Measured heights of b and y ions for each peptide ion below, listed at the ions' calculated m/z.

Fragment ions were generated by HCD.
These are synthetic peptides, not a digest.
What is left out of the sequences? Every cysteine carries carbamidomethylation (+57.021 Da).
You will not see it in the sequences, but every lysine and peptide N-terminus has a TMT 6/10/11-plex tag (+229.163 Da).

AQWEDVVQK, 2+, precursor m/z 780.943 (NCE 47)
<pre>
301.207 -> I=100 = b1
376.276 -> I=35 = y1
429.266 -> I=83 = b2
504.334 -> I=22 = y2
603.403 -> I=9 = y3
615.345 -> I=11 = b3
702.471 -> I=6 = y4
744.388 -> I=10 = b4
817.498 -> I=2 = y5
859.415 -> I=62 = b5
946.541 -> I=1 = y6
958.483 -> I=6 = b6
1057.552 -> I=2 = b7
</pre>

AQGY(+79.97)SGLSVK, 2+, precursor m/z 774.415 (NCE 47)
<pre>
301.207 -> I=100 = b1
376.276 -> I=88 = y1
429.266 -> I=53 = b2
475.344 -> I=29 = y2
486.287 -> I=36 = b3
562.376 -> I=39 = y3
675.460 -> I=7 = y4
729.317 -> I=13 = b4
732.482 -> I=10 = y5
816.349 -> I=8 = b5
819.514 -> I=9 = y6
873.371 -> I=15 = b6
986.455 -> I=3 = b7
</pre>

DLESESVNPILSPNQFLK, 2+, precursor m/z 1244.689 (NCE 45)
<pre>
345.197 -> I=100 = b1
376.276 -> I=44 = y1
458.281 -> I=31 = b2
489.360 -> I=21 = y2
587.324 -> I=52 = b3
636.428 -> I=11 = y3
674.356 -> I=23 = b4
764.487 -> I=4 = y4
803.398 -> I=37 = b5
878.530 -> I=3 = y5
890.430 -> I=36 = b6
975.582 -> I=11 = y6
989.499 -> I=8 = b7
1062.615 -> I=5 = y7
1103.542 -> I=19 = b8
1175.699 -> I=2 = y8
1200.595 -> I=2 = b9
</pre>

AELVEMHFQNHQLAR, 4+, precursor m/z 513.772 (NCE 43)
<pre>
175.119 -> I=27 = y1
246.156 -> I=12 = y2
301.207 -> I=19 = b1
312.682 -> I=5 = y5++
359.240 -> I=26 = y3
369.704 -> I=2 = y6++
430.250 -> I=100 = b2
487.299 -> I=24 = y4
507.267 -> I=3 = y8++
520.276 -> I=7 = b7++
543.334 -> I=67 = b3
575.797 -> I=4 = y9++
593.810 -> I=1 = b8++
624.358 -> I=10 = y5
642.402 -> I=29 = b4
657.839 -> I=3 = b9++
714.861 -> I=1 = b10++
738.401 -> I=11 = y6
771.445 -> I=36 = b5
866.459 -> I=11 = y7
902.485 -> I=15 = b6
1013.528 -> I=15 = y8
1150.586 -> I=1 = y9
</pre>

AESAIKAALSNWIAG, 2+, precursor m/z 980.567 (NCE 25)
<pre>
301.207 -> I=2 = b1
430.250 -> I=3 = b2
565.353 -> I=2 = b7++
588.319 -> I=2 = b4
600.871 -> I=3 = b8++
657.413 -> I=11 = b9++
700.929 -> I=5 = b10++
701.403 -> I=4 = b5
757.951 -> I=15 = b11++
850.990 -> I=50 = b12++
902.473 -> I=1 = y9
907.532 -> I=100 = b13++
943.051 -> I=58 = b14++
1058.661 -> I=3 = b6
1129.698 -> I=2 = b7
1200.735 -> I=2 = b8
1259.731 -> I=2 = y10
1313.819 -> I=3 = b9
1530.884 -> I=1 = y13
</pre>

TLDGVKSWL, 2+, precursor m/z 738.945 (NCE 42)
<pre>
132.102 -> I=1 = y1
331.218 -> I=56 = b1
444.302 -> I=22 = b2
536.842 -> I=14 = b6++
559.329 -> I=100 = b3
580.358 -> I=12 = b7++
616.350 -> I=41 = b4
673.398 -> I=4 = b8++
715.419 -> I=29 = b5
762.471 -> I=23 = y4
861.540 -> I=3 = y5
918.561 -> I=36 = y6
1033.588 -> I=11 = y7
1146.672 -> I=7 = y8
</pre>